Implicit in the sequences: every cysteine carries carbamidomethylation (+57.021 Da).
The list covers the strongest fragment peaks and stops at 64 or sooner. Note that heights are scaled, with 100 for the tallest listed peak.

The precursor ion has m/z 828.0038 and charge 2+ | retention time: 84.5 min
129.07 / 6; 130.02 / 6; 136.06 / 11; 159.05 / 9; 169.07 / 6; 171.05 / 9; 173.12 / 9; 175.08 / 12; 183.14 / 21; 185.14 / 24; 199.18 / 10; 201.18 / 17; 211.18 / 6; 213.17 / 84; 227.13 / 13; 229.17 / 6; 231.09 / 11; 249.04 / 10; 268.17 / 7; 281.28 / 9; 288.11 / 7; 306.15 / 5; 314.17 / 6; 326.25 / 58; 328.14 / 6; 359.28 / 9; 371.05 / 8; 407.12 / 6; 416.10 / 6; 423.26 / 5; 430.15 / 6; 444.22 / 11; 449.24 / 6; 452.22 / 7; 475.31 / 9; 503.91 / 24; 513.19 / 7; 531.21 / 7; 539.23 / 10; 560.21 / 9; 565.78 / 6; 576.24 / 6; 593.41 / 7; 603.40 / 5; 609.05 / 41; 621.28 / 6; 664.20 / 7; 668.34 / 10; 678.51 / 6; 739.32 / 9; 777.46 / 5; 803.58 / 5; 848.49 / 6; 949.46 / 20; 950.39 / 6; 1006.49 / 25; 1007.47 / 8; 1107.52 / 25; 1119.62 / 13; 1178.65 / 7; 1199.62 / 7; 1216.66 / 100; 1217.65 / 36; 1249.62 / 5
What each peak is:
y(1) 175.08
a(2) 185.14
b(2) 213.17
y(2) 288.11
b(3) 326.25
y(8)^2 475.31
y(9)^2 503.91
y(4) 539.23
y(10)^2 560.21
y(11)^2 609.05
y(5) 668.34
a(7) 678.51
y(6) 739.32
b(8) 803.58
y(8) 949.46
y(8) M+1 950.39
y(9) 1006.49
y(9) M+1 1007.47
y(10) 1119.62
y(11)-NH3 1199.62
y(11) 1216.66
y(11) M+1 1217.65
First choice: VLLLPLGPLAEHNIR
Confidence: 99%
PTMs: none | Cleavages seen: 12 of 14 | Order not shown by the fragments: V1-L2, H12-N13

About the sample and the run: The sample was prepared from Mycolicibacterium smegmatis. enzyme=trypsin. The peptides were measured on Orbitrap Fusion. Expect fragment mass errors of up to 0.5 m/z.